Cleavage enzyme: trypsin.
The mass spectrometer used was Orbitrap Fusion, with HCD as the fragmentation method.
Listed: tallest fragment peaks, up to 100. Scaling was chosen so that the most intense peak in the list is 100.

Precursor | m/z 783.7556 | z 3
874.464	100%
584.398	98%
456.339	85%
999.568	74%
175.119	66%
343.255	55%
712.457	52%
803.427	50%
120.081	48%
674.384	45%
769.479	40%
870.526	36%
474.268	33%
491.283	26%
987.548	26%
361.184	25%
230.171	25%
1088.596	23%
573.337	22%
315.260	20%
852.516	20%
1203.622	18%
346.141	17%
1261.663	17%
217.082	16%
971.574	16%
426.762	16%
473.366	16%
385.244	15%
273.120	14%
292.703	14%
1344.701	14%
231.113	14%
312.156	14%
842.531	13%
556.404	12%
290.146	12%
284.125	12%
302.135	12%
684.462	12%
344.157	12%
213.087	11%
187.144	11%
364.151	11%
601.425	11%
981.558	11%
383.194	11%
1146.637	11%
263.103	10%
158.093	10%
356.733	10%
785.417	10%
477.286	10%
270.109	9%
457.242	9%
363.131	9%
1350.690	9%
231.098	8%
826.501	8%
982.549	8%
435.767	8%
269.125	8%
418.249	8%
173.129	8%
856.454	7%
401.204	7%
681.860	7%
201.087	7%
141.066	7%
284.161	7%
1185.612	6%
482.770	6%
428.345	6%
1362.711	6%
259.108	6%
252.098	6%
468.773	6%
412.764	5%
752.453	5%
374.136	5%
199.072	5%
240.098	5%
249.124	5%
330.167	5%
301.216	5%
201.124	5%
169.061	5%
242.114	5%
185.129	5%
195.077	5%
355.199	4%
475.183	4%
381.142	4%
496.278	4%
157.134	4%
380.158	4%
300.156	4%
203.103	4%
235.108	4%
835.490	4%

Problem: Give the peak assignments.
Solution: 120.081 is imm F | 157.134 is LA-CO internal | 158.093 is y1-NH3 | 173.129 is TV-CO internal | 175.119 is y1 | 185.129 is LA internal | 199.072 is DT-H2O internal | 201.087 is AE internal | 201.124 is TV internal | 203.103 is TE-CO internal | 213.087 is TE-H2O internal | 217.082 is DT internal | 230.171 is tag ion | 231.098 is TE internal | 235.108 is FD-CO internal | 263.103 is FD internal | 273.120 is y2-NH3 | 284.125 is AET-H2O internal | 290.146 is y2 | 300.156 is LAD internal | 302.135 is AET internal | 312.156 is DTL-H2O internal | 315.260 is a1 | 330.167 is DTL internal | 343.255 is b1 | 344.157 is y3-NH3 | 346.141 is FDT-H2O internal | 361.184 is y3 | 364.151 is FDT internal | 385.244 is TVLA internal | 401.204 is DTLA internal | 428.345 is a2 | 456.339 is b2 | 457.242 is y4-NH3 | 474.268 is y4 | 556.404 is a3 | 573.337 is y5 | 584.398 is b3 | 674.384 is y6 | 684.462 is a4 | 712.457 is b4 | 752.453 is b5-NH3 | 769.479 is b5 | 785.417 is y7-H2O | 803.427 is y7 | 842.531 is a6 | 852.516 is b6-H2O | 856.454 is y8-H2O | 870.526 is b6 | 874.464 is y8 | 971.574 is a7 | 981.558 is b7-H2O | 982.549 is b7-NH3 | 987.548 is y9 | 999.568 is b7 | 1088.596 is y10 | 1146.637 is b8 | 1185.612 is y11-H2O | 1203.622 is y11 | 1261.663 is b9 | 1344.701 is b10-H2O | 1350.690 is y12 | 1362.711 is b10

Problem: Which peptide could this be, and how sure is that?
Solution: (tmt)-ILQQGTEFDTLAETVLADR (prob. 99%)

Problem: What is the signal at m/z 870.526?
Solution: m/z 870.526 is identified as b6, representing the first 6 residues (ILQQGT), charge 1+.

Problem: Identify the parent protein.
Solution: Neurofibromin (Nf1, P97526), residues 1188 to 1206.